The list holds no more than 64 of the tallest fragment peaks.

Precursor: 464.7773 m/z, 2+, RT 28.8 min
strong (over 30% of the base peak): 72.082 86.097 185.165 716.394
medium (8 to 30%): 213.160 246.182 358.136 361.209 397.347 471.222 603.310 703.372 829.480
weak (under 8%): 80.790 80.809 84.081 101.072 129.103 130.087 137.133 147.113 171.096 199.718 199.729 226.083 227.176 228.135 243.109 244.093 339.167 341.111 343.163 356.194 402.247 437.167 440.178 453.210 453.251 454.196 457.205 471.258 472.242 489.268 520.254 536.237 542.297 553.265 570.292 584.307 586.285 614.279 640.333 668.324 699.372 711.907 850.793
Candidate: VILNQDVK (99%)
PTMs: none
Molecular formula: C41H73N11O13
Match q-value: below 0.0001
Marked peaks: imm(V) at 72.082, imm(K-NH3) at 84.081, imm(L/I) at 86.097, imm(Q) at 101.072, y1-H2O+ at 129.103, y1-NH3+ at 130.087, y1+ at 147.113, a2+ at 185.165, b2+ at 213.160, IL internal at 227.176, LN internal at 228.135, NQ internal at 243.109, QD internal at 244.093, y2+ at 246.182, QDV internal at 343.163, LNQ internal at 356.194, NQD internal at 358.136, y3+ at 361.209, NQDV internal at 457.205, LNQD internal at 471.222, y4-H2O+ at 471.258, y4-NH3+ at 472.242, y4+ at 489.268, y5-NH3+ at 586.285, y5+ at 603.310, y6-NH3+ at 699.372, y6+ at 716.394, y7+ at 829.480

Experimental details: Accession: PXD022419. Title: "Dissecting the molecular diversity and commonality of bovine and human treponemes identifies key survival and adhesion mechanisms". Sample conditions: organism: Treponema phagedenis; material: cell pellet. Proteolysis: trypsin. The instrument used was Q Exactive.